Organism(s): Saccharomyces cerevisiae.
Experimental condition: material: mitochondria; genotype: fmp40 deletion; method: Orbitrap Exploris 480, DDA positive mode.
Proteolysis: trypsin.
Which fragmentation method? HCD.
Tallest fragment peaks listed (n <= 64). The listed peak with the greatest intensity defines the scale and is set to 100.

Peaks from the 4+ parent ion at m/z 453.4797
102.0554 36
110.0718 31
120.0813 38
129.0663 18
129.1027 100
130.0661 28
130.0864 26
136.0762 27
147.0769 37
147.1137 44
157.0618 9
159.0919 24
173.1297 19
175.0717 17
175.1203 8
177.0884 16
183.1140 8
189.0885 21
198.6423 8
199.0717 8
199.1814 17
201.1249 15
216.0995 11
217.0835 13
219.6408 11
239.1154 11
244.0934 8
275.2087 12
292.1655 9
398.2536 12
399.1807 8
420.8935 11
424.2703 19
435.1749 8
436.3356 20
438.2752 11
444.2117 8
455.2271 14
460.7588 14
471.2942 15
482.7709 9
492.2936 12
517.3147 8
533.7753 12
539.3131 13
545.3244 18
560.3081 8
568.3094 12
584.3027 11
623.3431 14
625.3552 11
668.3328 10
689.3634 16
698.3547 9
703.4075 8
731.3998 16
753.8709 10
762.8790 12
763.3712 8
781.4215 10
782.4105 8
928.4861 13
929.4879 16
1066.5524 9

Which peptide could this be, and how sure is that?
#1 ISSEEVTHFIDDYKK: very high, 99%

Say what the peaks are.
y1 +K 147.11, y2 +K 275.21, y3 +Y 438.28, y3(2+) 219.64, y5 +DD 668.33, y6 +I 781.42, y7 +F 928.49, b2 +IS 201.12, y1-18 129.10, y1-17 130.09, y12-17(2+) 753.87, b2-18 183.11, a2 173.13, Imm-E 102.06, Imm-H 110.07, Imm-F 120.08, Imm-Y 136.08

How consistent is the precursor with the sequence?
Compared with the calculated m/z (453.4769), the error amounts to +6.2 ppm.

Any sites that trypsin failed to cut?
1 skipped, after K14.

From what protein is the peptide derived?
Uncharacterized protein YBL059W (YBL059W, P34224), residues 50 to 64.